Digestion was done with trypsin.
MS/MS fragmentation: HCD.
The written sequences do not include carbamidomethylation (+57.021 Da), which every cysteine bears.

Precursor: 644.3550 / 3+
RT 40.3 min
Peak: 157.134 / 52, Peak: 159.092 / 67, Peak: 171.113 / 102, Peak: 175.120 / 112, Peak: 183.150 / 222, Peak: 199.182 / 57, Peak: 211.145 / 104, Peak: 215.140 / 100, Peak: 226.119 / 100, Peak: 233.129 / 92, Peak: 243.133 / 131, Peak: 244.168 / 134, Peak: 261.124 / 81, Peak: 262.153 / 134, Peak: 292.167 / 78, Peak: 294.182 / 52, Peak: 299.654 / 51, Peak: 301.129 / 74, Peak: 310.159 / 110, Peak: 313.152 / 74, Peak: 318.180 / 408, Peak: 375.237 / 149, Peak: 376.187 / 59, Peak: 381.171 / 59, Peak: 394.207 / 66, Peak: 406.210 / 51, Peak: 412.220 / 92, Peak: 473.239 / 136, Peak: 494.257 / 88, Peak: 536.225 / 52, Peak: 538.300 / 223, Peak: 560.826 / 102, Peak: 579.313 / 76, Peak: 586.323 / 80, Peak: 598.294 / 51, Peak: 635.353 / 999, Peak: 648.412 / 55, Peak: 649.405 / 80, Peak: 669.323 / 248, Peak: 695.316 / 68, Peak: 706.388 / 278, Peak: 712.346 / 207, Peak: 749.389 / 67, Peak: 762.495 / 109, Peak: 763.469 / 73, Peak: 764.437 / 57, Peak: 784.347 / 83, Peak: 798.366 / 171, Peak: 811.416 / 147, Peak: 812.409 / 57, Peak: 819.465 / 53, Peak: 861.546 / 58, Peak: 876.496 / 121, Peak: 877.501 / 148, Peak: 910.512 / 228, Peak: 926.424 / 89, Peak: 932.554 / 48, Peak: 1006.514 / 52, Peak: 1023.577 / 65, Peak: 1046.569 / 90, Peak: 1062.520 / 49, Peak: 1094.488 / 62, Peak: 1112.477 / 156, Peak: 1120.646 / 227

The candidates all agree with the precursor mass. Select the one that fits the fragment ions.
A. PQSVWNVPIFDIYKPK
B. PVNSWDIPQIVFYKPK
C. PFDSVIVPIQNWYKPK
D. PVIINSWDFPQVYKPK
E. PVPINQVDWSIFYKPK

Choice A (PQSVWNVPIFDIYKPK). Per candidate, the matched b and y ions number 11 for A, 2 for B, 1 for C, 2 for D and 2 for E.

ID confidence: 0.99
Matched peaks:
  159.092 imm. W
  226.119 b2
  244.168 y2
  313.152 b3
  376.187 internal-IFD
  394.207 b4-H2O
  412.220 b4
  473.239 internal-PIFD
  560.826 y9++
  586.323 internal-PIFDI
  598.294 b5
  648.412 y5
  695.316 b6-NH3
  712.346 b6
  749.389 internal-PIFDIY
  811.416 b7
  910.512 y7
  1120.646 y9